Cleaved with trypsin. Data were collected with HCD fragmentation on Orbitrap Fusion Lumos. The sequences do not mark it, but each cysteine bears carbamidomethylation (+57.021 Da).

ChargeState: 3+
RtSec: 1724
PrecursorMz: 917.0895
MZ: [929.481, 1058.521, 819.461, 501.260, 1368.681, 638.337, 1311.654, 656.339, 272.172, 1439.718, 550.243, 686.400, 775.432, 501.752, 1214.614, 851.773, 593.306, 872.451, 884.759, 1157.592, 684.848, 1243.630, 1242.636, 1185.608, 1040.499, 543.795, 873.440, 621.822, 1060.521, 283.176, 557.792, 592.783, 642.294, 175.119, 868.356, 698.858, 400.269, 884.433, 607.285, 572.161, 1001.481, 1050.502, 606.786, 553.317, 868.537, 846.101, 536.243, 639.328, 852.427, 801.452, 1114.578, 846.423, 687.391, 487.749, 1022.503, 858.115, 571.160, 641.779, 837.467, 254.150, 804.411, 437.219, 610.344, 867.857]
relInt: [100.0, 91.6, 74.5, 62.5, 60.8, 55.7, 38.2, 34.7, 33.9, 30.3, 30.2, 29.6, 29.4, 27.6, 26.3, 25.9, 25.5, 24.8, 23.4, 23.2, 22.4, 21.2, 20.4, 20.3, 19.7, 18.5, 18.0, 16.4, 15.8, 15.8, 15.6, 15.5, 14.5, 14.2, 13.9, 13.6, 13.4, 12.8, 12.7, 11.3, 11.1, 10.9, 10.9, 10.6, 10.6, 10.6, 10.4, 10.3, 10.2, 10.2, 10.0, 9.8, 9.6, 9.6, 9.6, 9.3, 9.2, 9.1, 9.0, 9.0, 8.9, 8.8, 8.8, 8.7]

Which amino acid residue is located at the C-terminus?
Arginine [R].

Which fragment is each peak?
- y1+ +R, 175.119
- y2+ +P, 272.172
- y3+ +K, 400.269
- y6+ +GTQ, 686.400
- y8+ +GE, 872.451
- y9+ +G, 929.481
- y10+ +E, 1058.521
- y11+ +V, 1157.592
- y12+ +G, 1214.614
- y13+ +P, 1311.654
- y13++, 656.339
- y14+ +G, 1368.681
- y14++, 684.848
- y15+ +A, 1439.718
- b6+, 638.337
- b8-H3PO4+, 804.411
- b10-H3PO4++, 550.243
- b11-H3PO4++, 606.786
- b12-H3PO4++, 642.294
- a6+, 610.344
- prec-H3PO4+++, 884.433
- PGV internal, 254.150
- b11-H3PO4++ 13C, 607.285
- prec-H3PO4+++ 13C, 884.759

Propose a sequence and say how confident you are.
GSLSRHPS[Phospho]S[Phospho]QLAGPGVEGGEGTQKPR
P(correct): 90%